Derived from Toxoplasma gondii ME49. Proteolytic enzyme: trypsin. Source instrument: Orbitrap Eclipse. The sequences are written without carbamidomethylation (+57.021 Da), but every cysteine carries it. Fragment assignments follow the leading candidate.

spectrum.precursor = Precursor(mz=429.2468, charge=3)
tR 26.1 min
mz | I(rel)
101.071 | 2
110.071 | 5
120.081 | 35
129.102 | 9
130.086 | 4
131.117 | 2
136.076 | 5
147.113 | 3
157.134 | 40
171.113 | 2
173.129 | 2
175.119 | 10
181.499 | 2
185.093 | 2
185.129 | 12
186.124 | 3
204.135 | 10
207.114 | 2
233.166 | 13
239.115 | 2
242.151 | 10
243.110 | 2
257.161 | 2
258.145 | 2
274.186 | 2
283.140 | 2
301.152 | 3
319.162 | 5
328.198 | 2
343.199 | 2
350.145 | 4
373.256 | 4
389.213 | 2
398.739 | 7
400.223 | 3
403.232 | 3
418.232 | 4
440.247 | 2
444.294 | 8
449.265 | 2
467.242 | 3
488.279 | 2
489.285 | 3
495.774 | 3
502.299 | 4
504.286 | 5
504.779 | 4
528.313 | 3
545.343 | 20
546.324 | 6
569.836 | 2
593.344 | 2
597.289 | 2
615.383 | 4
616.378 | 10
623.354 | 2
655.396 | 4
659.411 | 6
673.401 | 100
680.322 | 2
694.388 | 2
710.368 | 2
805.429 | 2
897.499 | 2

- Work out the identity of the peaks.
  101.071 Q immonium | 110.071 H immonium | 120.081 F immonium | 129.102 y1-H2O | 130.086 y1-NH3 | 147.113 y1 | 186.124 y2-H2O | 204.135 y2 | 233.166 a2 | 301.152 y3-H2O | 319.162 y3 | 343.199 int LQT | 389.213 b3 | 398.739 y7++ | 400.223 y4-H2O | 418.232 y4 | 449.265 y8++ | 504.286 y9-H2O++ | 504.779 y9-NH3++ | 528.313 y5-H2O | 546.324 y5 | 569.836 y10++ | 659.411 y6

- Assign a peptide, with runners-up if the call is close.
  FLQTHIKVDGK, probability 0.99
Probably mixed in: ALGATAVVR (2+, m/z 429.26): 175.119 y1 | 185.129 b2 | 242.151 b3 | 274.186 y2 | 373.256 y3 | 444.294 y4 | 545.343 y5 | 616.378 y6 | 673.401 y7